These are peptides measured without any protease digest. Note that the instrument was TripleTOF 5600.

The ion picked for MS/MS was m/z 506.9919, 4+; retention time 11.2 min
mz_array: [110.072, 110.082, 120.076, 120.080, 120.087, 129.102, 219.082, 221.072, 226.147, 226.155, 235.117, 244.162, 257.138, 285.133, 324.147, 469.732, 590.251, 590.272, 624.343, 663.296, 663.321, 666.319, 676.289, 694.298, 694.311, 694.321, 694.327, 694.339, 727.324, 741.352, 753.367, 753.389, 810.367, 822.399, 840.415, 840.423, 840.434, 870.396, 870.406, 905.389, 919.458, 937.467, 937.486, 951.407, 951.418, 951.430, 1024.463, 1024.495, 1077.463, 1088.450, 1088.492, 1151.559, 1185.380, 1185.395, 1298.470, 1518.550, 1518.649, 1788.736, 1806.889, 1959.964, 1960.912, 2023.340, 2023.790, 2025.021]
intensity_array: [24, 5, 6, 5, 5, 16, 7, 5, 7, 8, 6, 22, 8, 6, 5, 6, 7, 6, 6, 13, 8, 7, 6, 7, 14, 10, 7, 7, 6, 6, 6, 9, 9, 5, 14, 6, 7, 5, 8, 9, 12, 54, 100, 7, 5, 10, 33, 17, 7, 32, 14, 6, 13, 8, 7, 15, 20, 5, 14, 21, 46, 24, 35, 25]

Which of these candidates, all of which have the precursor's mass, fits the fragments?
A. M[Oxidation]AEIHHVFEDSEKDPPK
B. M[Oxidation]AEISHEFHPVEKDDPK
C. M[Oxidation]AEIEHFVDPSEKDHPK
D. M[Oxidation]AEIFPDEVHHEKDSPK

Answer: C
In terms of matched b and y ions, the counts are 3 for A, 3 for B, 10 for C and 4 for D.

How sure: 0.99
Fragment matches: 110.072 [H immonium]; 120.080 [F immonium]; 129.102 [y1-H2O]; 219.082 [b2]; 226.155 [y2-H2O]; 244.162 [y2]; 590.251 [b5]; 624.343 [y5]; 694.321 [internal PSEKDH]; 753.389 [y6]; 822.399 [y7-H2O]; 840.423 [y7]; 919.458 [y8-H2O]; 937.467 [y8]; 1088.492 [b9]; 1151.559 [y10]; 1806.889 [y15]